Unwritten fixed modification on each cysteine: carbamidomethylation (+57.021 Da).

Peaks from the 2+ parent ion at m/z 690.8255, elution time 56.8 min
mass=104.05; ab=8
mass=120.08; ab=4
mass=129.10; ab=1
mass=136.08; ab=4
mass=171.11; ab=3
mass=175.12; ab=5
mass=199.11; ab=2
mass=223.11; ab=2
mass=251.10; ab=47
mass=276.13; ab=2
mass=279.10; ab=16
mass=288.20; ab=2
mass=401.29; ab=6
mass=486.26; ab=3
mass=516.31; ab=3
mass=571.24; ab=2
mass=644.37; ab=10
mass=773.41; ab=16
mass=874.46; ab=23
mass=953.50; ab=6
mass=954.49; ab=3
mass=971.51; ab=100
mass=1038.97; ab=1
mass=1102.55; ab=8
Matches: {"DYMPTEQDILR": 0.99}
Modifications: none
Molecular formula: C59H93N15O21S
Mass error: -1.9 ppm
Intensity explained: 97%
Cleavages seen: 9 of 10
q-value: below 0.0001
Explained peaks: imm(M) (104.05), imm(Y) (136.08), PT-CO internal (171.11), y1 (175.12), PT internal (199.11), a2 (251.10), b2 (279.10), y2 (288.20), y3 (401.29), y8 2+ (486.26), y4 (516.31), PTEQD internal (571.24), y5 (644.37), y6 (773.41), y7 (874.46), y8-H2O (953.50), y8-NH3 (954.49), y8 (971.51), y9 (1102.55)

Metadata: This sample is of Schistosoma mansoni origin. The sample: material: esophageal fragment of adult worm; time: adult, 45 days after mouse infection. Proteolysis was carried out with trypsin. Instrument for these spectra: Q Exactive HF.